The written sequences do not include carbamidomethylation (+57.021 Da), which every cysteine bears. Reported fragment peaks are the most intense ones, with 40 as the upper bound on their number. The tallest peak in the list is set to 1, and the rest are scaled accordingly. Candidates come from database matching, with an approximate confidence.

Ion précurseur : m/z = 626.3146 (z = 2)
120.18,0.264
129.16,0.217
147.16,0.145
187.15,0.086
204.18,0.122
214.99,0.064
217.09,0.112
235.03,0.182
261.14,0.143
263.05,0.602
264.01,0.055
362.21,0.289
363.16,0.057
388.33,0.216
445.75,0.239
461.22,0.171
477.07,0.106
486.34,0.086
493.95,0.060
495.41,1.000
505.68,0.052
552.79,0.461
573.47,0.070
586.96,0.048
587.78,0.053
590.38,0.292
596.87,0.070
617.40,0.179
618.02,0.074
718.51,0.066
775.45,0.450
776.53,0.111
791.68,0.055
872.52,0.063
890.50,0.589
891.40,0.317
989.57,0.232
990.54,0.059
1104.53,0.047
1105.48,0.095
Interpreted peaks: y1 at 147.16; y2 at 204.18; y3 at 261.14; y5 at 461.22; y6 at 590.38; y7 at 718.51; y8 at 775.45; y8^2+ at 388.33; y9 at 890.50; y10 at 989.57; y10^2+ at 495.41; y11 at 1104.53; y11^2+ at 552.79; b2 at 263.05; b4 at 477.07; b11 at 1105.48; y1-H2O at 129.16; y2-NH3 at 187.15; y10-H2O^2+ at 486.34; a2 at 235.03; b3 or y4 at 362.21; y9^2+ or b8^2+ at 445.75; prec-H2O^2+ at 617.40; y8 isotope at 776.53; y9 isotope at 891.40; y10 isotope at 990.54
First choice: FDVDGKEVTGGK (confidence 99%)
Mods: none
Formula: C54H86N14O20
Calculated mass: 1250.6143 Da
Error: +0.3 ppm
Share of listed intensity explained: 86%
Backbone bonds with an ion: 10 of 11
Taxon: Methylorubrum extorquens
Residues the ladder does not order: V8-T9

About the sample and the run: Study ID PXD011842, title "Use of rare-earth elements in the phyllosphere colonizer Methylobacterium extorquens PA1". The sample under study is from Methylorubrum extorquens PA1. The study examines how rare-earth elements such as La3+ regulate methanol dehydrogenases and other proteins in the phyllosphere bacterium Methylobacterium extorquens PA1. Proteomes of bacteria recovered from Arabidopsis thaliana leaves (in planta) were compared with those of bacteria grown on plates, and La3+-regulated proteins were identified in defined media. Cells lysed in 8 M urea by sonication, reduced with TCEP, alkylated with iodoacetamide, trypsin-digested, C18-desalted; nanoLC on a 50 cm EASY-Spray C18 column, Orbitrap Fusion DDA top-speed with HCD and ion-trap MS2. Experimental condition: strain: PA1; material: bacterial cells. The proteins underwent trypsin digestion. The instrument was Orbitrap Fusion, and the fragmentation method was HCD. Low-resolution MS/MS; allow 0.5 m/z on fragment masses.